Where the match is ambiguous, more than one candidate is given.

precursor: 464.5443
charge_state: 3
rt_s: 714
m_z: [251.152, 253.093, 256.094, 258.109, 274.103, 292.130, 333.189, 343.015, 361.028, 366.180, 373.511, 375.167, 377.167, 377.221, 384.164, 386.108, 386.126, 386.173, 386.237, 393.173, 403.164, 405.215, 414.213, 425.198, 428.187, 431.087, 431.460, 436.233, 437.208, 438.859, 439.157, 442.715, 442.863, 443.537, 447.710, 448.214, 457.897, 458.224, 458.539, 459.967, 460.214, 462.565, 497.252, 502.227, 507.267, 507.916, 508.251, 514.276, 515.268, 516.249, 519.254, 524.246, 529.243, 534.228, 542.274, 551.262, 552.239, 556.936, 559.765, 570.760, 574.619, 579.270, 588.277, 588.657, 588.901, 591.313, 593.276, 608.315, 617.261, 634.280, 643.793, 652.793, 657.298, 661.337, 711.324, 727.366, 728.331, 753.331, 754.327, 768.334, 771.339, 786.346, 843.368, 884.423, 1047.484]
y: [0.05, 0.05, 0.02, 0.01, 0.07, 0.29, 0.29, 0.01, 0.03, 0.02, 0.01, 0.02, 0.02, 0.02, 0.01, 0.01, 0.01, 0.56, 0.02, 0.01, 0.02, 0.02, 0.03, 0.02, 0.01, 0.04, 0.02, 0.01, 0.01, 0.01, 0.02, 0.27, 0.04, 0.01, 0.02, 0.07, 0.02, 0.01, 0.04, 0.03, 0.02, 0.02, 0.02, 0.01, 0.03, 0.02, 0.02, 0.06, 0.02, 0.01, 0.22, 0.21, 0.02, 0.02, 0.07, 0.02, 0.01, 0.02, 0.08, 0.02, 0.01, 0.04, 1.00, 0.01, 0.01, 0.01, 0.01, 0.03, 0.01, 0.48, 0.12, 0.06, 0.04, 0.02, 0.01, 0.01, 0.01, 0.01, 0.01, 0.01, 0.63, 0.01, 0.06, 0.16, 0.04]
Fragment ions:
y11²⁺	588.28
y7	771.34
y7²⁺	386.17
y6	634.28
internal GAY	292.13
y3	333.19
y8²⁺	442.72
y5	519.25
y9²⁺	524.25
y8	884.42
y12-H2O²⁺	643.79
y10²⁺	559.77
b3	274.10
y4	448.21
y12²⁺	652.79
internal HD	253.09
internal LH	251.15
precursor-H2O³⁺	458.54
y9	1047.48
y11-H2O²⁺	579.27
internal YLH	414.21
internal HDAD	439.16
internal GAYL	405.22
internal LHD	366.18
b3-H2O	256.09
internal YLHD	529.24
y7-H2O²⁺	377.17
y5-NH3	502.23
internal EGA	258.11
b8-H2O²⁺	428.19
y7-H2O	753.33
y10³⁺	373.51
Likeliest peptide: SEGAYLHDADGTR
How sure: confident
Precursor error: -0.2 ppm
Matched intensity: 82%
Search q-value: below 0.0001

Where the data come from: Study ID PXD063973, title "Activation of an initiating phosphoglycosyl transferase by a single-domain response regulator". In terms of species, the sample is from Myxococcus xanthus DK 1622. Sample details: strain: DK1622 background; material: cells. The protein sample was treated with trypsin for digestion. Instrument: Orbitrap Exploris 480, HCD.